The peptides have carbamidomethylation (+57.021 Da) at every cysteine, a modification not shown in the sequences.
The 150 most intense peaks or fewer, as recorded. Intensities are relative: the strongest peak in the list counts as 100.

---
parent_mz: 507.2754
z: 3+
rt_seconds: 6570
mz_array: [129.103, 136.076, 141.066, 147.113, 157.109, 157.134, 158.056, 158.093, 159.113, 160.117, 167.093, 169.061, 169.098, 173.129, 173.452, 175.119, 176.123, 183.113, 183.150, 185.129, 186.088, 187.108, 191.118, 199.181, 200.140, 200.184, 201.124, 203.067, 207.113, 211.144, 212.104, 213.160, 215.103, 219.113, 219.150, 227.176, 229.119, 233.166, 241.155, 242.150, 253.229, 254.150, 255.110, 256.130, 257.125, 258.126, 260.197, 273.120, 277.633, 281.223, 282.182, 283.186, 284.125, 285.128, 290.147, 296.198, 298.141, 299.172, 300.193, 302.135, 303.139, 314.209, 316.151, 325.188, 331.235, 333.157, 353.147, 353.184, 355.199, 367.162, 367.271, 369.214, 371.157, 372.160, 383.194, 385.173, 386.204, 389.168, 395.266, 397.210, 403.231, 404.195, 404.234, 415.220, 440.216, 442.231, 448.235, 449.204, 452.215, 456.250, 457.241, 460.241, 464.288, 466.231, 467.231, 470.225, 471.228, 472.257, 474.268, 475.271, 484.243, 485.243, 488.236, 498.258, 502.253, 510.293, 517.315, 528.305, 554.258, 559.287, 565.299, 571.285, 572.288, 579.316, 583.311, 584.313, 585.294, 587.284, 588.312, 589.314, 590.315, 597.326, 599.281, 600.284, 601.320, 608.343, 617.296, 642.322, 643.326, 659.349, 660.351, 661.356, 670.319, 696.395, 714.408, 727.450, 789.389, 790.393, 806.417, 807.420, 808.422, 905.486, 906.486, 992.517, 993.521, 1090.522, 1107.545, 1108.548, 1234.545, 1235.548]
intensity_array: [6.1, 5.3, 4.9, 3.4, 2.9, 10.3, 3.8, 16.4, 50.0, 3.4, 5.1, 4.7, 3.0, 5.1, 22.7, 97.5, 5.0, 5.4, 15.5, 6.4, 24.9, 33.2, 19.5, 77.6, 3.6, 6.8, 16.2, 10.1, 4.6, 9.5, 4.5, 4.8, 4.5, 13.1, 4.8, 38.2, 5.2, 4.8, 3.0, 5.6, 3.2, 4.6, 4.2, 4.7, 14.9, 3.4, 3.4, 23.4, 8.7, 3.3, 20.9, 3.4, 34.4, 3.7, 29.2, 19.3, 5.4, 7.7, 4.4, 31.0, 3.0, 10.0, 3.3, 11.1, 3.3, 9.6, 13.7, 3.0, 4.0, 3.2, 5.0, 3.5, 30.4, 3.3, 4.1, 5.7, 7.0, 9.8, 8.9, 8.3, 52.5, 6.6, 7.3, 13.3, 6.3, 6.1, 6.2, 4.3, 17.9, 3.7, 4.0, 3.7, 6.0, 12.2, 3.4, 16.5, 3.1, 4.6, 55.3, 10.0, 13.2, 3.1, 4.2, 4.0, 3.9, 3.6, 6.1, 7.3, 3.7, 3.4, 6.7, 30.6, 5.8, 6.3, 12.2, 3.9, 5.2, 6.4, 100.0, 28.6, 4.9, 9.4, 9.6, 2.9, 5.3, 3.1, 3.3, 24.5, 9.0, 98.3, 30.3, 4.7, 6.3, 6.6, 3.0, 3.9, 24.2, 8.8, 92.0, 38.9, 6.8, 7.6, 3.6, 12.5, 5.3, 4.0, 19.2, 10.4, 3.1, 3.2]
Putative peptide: ILSVDSVFANAIDR
P(correct): 99%
Theoretical neutral mass: 1518.8042 Da
Backbone bonds with an ion: 12 of 13
Precursor neutral mass: 1518.804 Da
Assignments: 175.12 y1 +R, 290.15 y2 +D, 403.23 y3 +I, 474.27 y4 +A, 588.31 y5 +N, 659.35 y6 +A, 806.42 y7 +F, 905.49 y8 +V, 992.52 y9 +S, 1107.55 y10 +D, 227.18 b2 +IL, 314.21 b3 +S, 528.31 b5 +VD, 714.41 b7 +SV, 157.11 y1-H2O, 158.09 y1-NH3, 273.12 y2-NH3, 386.20 y3-NH3, 457.24 y4-NH3, 571.29 y5-NH3, 642.32 y6-NH3, 789.39 y7-NH3, 1090.52 y10-NH3, 296.20 b3-H2O, 395.27 b4-H2O, 510.29 b5-H2O, 597.33 b6-H2O, 696.40 b7-H2O, 199.18 a2, 157.13 int AI-CO, 159.11 int SV-CO, 169.10 int SV-H2O, 173.13 int LS-CO, 183.11 int LS-H2O, 185.13 int AI, 186.09 int AN, 187.11 int SV, 191.12 int FA-CO, 201.12 int LS, 203.07 int DS, 215.10 int VD, 219.11 int FA, 229.12 int ID, 257.13 int ANA, 282.18 int LSV-H2O, 284.13 int SVD-H2O, 299.17 int NAI, 300.19 int LSV, 302.14 int SVD, 333.16 int FAN, 389.17 int SVDS, 404.20 int FANA, 415.22 int LSVD, 449.20 int DSVF, 160.12 int SV-CO M+1, 176.12 y1 M+1, 200.18 a2 M+1, 258.13 int ANA M+1, 283.19 int LSV-H2O M+1, 285.13 int SVD-H2O M+1, 303.14 int SVD M+1, 404.23 y3 M+1, 475.27 y4 M+1, 572.29 y5-NH3 M+1, 589.31 y5 M+1, 590.32 y5 M+2, 643.33 y6-NH3 M+1, 660.35 y6 M+1, 661.36 y6 M+2, 790.39 y7-NH3 M+1, 807.42 y7 M+1, 808.42 y7 M+2, 906.49 y8 M+1, 993.52 y9 M+1, 1108.55 y10 M+1

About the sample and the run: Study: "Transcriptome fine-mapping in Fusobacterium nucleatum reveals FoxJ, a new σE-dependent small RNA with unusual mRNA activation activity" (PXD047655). The sample material stems from Fusobacterium nucleatum subsp. nucleatum ATCC 23726. Sample details: strain: ATCC 23726; material: cells; genome: NZ_CP028109.1. Digestion was done with trypsin. Instrument and fragmentation method: Orbitrap Fusion, HCD.